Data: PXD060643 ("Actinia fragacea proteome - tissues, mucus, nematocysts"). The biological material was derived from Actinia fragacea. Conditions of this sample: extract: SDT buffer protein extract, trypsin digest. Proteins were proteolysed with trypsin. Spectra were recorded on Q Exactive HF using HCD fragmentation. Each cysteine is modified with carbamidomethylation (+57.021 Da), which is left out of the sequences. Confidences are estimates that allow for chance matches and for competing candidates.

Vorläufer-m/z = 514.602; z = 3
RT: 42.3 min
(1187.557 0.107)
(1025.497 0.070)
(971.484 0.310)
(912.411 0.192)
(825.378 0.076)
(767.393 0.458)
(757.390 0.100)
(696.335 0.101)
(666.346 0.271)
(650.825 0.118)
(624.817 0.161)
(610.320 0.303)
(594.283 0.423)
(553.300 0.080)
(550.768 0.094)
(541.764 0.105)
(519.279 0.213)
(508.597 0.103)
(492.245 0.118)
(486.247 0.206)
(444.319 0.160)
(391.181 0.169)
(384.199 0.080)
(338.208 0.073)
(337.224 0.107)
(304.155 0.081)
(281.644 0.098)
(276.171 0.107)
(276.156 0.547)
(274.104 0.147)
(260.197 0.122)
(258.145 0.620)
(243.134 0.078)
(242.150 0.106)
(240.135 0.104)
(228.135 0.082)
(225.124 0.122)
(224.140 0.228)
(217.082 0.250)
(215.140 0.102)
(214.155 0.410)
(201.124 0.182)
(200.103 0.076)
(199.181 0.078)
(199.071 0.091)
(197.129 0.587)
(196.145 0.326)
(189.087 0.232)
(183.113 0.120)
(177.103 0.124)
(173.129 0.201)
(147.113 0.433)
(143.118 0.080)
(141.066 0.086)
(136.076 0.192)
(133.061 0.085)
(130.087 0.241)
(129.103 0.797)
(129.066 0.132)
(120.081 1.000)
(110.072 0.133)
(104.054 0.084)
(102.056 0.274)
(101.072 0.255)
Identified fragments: {"147.113": "y1", "276.156": "y2", "391.181": "y3", "519.279": "y4", "666.346": "y5", "767.393": "y6", "384.199": "y6++", "971.484": "y8", "486.247": "y8++", "550.768": "y9++", "1187.557": "y10", "594.283": "y10++", "650.825": "y11++", "242.150": "b2", "129.103": "y1-H2O", "130.087": "y1-NH3", "258.145": "y2-H2O", "541.764": "y9-H2O++", "224.140": "b2-H2O", "225.124": "b2-NH3", "337.224": "b3-H2O", "338.208": "b3-NH3", "553.300": "b5-H2O", "610.320": "b6-H2O", "757.390": "b7-H2O", "624.817": "b11-H2O++", "101.072": "a1", "214.155": "a2", "508.597": "parent-H2O+++", "173.129": "int. LS-CO", "183.113": "int. LS-H2O", "189.087": "int. SE-CO", "199.071": "int. SE-H2O", "201.124": "int. LS", "217.082": "int. SE", "274.104": "int. SEG", "276.171": "int. FK", "492.245": "int. TFKD", "102.056": "immonium E", "120.081": "immonium F"}
Peptide matches:
1. QLLSEGFTFKDEK (99%)
PTMs: none
Molecular formula: C70H108N16O23
Monoisotopic mass: 1540.7773 Da
Explained intensity: 75%
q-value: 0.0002
Protein match: Testin-like (LOC116301241, A0A6P8IHD7)
Location: 352-364
Precursor neutral mass: 1540.784 Da